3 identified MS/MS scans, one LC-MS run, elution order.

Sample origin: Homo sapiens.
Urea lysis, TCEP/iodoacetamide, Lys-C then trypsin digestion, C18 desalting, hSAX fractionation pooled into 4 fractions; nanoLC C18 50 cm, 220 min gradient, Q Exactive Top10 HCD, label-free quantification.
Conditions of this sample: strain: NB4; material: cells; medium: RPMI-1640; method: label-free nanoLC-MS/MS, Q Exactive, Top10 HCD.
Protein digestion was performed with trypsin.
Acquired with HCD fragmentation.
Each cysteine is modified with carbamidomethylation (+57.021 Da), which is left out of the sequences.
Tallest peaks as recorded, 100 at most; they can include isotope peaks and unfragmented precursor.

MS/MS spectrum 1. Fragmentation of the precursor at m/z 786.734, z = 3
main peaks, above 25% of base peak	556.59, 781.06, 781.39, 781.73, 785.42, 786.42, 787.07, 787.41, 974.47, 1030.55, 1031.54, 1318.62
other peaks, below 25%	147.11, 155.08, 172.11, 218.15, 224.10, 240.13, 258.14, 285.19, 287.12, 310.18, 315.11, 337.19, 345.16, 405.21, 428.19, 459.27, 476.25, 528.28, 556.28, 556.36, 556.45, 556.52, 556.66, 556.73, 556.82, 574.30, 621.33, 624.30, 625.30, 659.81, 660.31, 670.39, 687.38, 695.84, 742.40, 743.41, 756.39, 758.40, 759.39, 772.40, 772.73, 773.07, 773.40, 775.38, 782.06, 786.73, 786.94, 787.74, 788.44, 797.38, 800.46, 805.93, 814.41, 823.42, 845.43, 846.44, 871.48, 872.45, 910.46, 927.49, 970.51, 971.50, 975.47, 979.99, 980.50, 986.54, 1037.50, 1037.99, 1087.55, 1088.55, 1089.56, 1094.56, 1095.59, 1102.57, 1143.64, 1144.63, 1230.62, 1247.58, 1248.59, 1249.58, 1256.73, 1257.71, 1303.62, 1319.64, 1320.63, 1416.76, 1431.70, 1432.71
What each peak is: y1 147.11, y2 218.15, y5 621.33, y6 758.40, y7 845.43, y8 974.47, y9 1087.55, y10 1247.58, y10^2+ 624.30, y11 1318.62, y11^2+ 659.81, y12 1431.70, y14^2+ 823.42, y17^2+ 979.99, y18^2+ 1037.50, b1 172.11, b2 285.19, b7 814.41, b8 927.49, y4-NH3 476.25, b7-NH3 797.38, b8-NH3 910.46, precursor-NH3^3+ 781.06, internal IAC 345.16, y7 isotope 846.44, y8 isotope 975.47, y17^2+ isotope 980.50, y18^2+ isotope 1037.99, y9 isotope 1088.55, y9 2nd isotope 1089.56, y10 isotope 1248.59, y10 2nd isotope 1249.58, y12 isotope 1432.71
Peptide: [Carbamyl]-KIDGQQTIIACIESHQFQAK, probability 99%
Source protein: F-actin-capping protein subunit alpha-2 (CAPZA2, P47755)
Measured neutral mass: 2357.180 Da

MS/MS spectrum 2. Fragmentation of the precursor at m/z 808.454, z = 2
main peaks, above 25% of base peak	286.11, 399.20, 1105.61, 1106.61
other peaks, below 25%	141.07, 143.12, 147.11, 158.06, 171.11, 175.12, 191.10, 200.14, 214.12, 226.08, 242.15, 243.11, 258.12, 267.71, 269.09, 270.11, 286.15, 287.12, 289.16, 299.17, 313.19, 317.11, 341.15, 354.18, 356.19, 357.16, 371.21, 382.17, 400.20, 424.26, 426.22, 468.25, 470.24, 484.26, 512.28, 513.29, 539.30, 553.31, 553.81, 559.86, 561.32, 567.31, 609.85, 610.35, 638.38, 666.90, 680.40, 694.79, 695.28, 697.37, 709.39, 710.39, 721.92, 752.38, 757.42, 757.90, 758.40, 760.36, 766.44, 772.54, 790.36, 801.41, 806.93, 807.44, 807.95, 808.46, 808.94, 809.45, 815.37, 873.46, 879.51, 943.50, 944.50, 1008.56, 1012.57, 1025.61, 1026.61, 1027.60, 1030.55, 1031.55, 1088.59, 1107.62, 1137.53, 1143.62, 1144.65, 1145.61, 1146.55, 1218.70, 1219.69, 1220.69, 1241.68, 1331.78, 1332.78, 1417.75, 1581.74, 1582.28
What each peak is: y1 175.12, y2 289.16, y3 426.22, y4 539.30, y5 638.38, y6 766.44, y7 879.51, y8 1008.56, y9 1105.61, y9^2+ 553.31, y10 1218.70, y10^2+ 609.85, y11 1331.78, y9-NH3 1088.59, y12-NH3^2+ 721.92, internal QL 242.15, internal PELQ 468.25, internal PELQV 567.31, internal PELQVI 680.40, y9^2+ isotope 553.81, y10^2+ isotope 610.35, y9 isotope 1106.61, y9 2nd isotope 1107.62, y11 isotope 1332.78
Peptide: [Acetyl]-NQLLPELQVIHNR, probability 90%
Source protein: Importin-11 (IPO11, Q9UI26)
Measured neutral mass: 1614.893 Da

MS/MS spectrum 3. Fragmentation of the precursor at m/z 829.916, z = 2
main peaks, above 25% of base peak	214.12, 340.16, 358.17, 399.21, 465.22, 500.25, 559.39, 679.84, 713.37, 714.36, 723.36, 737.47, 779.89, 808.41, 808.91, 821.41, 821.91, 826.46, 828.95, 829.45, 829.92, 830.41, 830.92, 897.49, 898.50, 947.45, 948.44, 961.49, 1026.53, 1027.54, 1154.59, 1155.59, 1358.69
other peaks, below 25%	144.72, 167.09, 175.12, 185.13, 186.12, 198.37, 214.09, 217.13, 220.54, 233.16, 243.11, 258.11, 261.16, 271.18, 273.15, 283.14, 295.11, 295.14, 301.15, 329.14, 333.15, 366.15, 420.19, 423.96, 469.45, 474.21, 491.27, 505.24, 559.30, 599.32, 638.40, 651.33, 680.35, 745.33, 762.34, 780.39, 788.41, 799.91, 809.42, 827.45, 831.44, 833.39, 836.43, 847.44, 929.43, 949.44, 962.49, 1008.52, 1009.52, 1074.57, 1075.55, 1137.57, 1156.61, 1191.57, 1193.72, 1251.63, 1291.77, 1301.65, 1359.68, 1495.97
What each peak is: y1 175.12, y3 399.21, y4 500.25, y5 599.32, y6 713.37, y7 826.46, y8 897.49, y9 1026.53, y10 1154.59, y11 1301.65, y11^2+ 651.33, y12 1358.69, y12^2+ 679.84, y13^2+ 723.36, y14^2+ 779.89, b2 214.12, b3 301.15, b4 358.17, b5 505.24, b7 762.34, b8 833.39, y9-H2O 1008.52, y9-NH3 1009.52, y10-NH3 1137.57, b3-H2O 283.14, b4-H2O 340.16, b9-NH3 929.43, a2 186.12, a3 273.15, precursor-NH3^2+ 821.41, precursor^2+ 829.92, internal AL 185.13, internal QE 258.11, internal QEA 329.14, internal GFQ 333.15, internal SGFQ 420.19, y12^2+ isotope 680.35, y14^2+ isotope 780.39, precursor-NH3^2+ isotope 821.91, y7 isotope 827.45, y8 isotope 898.50, y9 isotope 1027.54, y10 isotope 1155.59, y10 2nd isotope 1156.61
Peptide: [Carbamyl]-GLSGFQEALNVTSHR, probability 99%
Source protein: TRAF2 and NCK-interacting protein kinase (TNIK, Q9UKE5)
Measured neutral mass: 1657.817 Da